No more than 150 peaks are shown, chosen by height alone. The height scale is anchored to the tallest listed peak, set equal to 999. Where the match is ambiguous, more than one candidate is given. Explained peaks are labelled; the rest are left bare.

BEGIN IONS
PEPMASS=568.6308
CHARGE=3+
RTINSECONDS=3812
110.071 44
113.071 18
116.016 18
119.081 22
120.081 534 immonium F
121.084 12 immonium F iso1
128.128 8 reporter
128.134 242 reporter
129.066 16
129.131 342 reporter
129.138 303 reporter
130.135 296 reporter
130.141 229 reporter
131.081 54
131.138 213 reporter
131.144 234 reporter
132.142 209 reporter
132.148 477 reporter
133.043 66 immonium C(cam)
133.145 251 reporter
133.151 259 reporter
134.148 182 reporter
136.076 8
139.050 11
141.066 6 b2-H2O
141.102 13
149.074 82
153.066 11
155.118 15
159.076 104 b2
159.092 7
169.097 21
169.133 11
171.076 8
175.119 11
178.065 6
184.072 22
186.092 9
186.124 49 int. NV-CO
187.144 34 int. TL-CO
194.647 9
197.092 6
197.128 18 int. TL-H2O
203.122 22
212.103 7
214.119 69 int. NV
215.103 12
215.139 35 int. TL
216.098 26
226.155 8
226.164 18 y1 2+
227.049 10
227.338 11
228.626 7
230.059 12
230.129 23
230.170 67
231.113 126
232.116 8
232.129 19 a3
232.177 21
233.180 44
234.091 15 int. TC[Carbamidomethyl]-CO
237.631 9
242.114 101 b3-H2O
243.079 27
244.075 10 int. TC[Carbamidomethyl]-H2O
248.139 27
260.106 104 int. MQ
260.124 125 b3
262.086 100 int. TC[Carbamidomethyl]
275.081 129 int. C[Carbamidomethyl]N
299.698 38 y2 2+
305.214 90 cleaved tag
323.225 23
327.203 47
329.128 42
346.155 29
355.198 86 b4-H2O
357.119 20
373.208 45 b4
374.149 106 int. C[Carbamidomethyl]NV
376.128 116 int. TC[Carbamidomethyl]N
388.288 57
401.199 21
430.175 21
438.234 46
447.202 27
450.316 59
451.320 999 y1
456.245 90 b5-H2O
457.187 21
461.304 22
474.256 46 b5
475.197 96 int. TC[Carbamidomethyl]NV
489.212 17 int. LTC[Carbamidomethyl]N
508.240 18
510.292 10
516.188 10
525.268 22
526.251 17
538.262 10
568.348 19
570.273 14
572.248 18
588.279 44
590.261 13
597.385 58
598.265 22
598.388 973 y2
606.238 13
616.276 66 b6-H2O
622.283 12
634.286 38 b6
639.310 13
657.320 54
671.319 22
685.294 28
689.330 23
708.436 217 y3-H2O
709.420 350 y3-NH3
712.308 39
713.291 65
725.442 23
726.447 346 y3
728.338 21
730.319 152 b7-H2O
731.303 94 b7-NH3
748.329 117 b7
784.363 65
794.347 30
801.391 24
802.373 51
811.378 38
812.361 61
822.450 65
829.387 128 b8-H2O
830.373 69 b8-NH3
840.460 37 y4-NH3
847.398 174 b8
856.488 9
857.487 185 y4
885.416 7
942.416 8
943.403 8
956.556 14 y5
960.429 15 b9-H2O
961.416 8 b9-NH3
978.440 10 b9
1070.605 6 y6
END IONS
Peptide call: TGTLTC[Carbamidomethyl]NVMQFK[TMTpro]
Conf.: firm, 99%
Could also be: none
Molecular formula: C67[13C]7H123N17[15N]2O22S2 | Theoretical neutral mass: 1702.8707 Da | Precursor error: -0.1 ppm | Intensity explained: 81% | Species: Rattus norvegicus | Stretches of unproven order: T1-G2

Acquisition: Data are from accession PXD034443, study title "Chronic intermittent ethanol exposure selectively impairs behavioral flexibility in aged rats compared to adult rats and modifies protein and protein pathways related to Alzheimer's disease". Origin (species): Rattus norvegicus. Sample conditions: material: hippocampus; time: aged (70 weeks old at start); tmt mix: ethanol gavage and water gavage rats; fraction: 4. Digested with trypsin. Instrument used: Q Exactive HF.